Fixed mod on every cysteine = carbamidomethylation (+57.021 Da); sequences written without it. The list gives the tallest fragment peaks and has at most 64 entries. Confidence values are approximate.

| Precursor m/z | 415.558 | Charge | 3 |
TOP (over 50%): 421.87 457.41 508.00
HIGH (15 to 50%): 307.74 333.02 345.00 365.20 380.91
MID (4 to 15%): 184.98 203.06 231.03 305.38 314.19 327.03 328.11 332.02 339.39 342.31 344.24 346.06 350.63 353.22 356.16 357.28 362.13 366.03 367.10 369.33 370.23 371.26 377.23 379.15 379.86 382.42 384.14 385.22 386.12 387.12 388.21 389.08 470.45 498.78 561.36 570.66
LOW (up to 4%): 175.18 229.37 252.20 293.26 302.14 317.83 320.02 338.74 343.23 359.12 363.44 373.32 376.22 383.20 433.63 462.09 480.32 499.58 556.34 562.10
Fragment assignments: y1 = 175.18 | b2 = 231.03 | y5^2 = 307.74 | b3 = 332.02 | b7^2 = 345.00 | y6^2 = 365.20 | b4-18 = 385.22 | y7^2 = 421.87 | y8^2 = 457.41 | b9-18^2 = 470.45 | y9^2 = 508.00
First choice: DDTALN[+0.9840]GIRLR
Certainty: 0.95
Formula: C51H89N17O19 | Monoisotopic mass: 1243.6521 Da | Bond coverage: 7 of 10 | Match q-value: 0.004 | From protein: Vitelline membrane outer layer protein 1 (VMO1, P41366) | Taxon: Gallus gallus | Neutral mass: 1243.652 Da | Order not fixed by the main ion series: I8-L10

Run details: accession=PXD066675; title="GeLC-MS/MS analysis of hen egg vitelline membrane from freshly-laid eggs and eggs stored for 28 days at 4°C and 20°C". Sample origin: Gallus gallus. Protease: trypsin. Mass spectrometer: LTQ Orbitrap Velos. Fragments were measured at unit resolution, so match them within 0.5 m/z.